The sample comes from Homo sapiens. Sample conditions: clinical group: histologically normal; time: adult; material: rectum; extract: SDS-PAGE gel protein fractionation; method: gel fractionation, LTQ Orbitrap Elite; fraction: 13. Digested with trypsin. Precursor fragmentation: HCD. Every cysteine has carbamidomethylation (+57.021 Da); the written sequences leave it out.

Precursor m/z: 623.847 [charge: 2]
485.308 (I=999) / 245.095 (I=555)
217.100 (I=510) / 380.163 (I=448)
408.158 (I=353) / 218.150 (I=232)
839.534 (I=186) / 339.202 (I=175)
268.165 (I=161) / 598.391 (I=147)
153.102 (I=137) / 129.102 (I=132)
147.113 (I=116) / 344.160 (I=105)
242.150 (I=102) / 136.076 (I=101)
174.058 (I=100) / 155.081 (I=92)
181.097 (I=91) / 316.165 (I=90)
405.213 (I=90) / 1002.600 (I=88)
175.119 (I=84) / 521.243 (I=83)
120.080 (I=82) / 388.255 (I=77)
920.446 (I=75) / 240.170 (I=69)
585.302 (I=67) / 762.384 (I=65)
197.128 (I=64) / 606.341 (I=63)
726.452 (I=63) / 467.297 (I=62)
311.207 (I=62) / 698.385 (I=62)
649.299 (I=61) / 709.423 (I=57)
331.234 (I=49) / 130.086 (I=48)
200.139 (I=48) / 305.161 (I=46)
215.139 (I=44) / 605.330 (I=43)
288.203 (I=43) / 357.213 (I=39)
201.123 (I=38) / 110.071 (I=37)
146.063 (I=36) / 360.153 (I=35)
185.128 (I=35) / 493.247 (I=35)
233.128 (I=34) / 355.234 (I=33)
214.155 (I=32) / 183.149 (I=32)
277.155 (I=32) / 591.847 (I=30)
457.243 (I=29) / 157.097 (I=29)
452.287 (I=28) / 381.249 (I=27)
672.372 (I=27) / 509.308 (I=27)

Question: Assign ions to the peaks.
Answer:
| m/z | ion |
|---|---|
| 147.113 | y1 |
| 218.150 | y2 |
| 331.234 | y3 |
| 388.255 | y4 |
| 485.308 | y5 |
| 598.391 | y6 |
| 726.452 | y7 |
| 839.534 | y8 |
| 1002.600 | y9 |
| 174.058 | b1 |
| 245.095 | b2 |
| 408.158 | b3 |
| 521.243 | b4 |
| 649.299 | b5 |
| 762.384 | b6 |
| 129.102 | y1-H2O |
| 130.086 | y1-NH3 |
| 200.139 | y2-H2O |
| 201.123 | y2-NH3 |
| 709.423 | y7-NH3 |
| 146.063 | a1 |
| 217.100 | a2 |
| 380.163 | a3 |
| 493.247 | a4 |
| 155.081 | int(PG) |
| 185.128 | int(IA) |
| 214.155 | int(LQ-CO) |
| 242.150 | int(LQ) |
| 268.165 | int(IPG) |
| 277.155 | int(YL) |
| 339.202 | int(QIP) |
| 355.234 | int(LQI) |
| 381.249 | int(IPGI) |
| 405.213 | int(YLQ) |
| 452.287 | int(LQIP) |
| 136.076 | imm(Y) |

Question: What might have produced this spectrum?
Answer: [Acetyl]-MAYLQIPGIAK - 99%

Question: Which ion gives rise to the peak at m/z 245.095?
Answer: The annotation at m/z 245.095 is b2, which stands for the first 2 residues (MA), charge 1+.

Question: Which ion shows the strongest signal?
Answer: The ion y5 accounts for m/z 485.308: the last 5 residues (PGIAK), charge 1+.

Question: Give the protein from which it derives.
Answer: Calcium-activated chloride channel regulator 1 (CLCA1, A8K7I4), residues 550 to 560.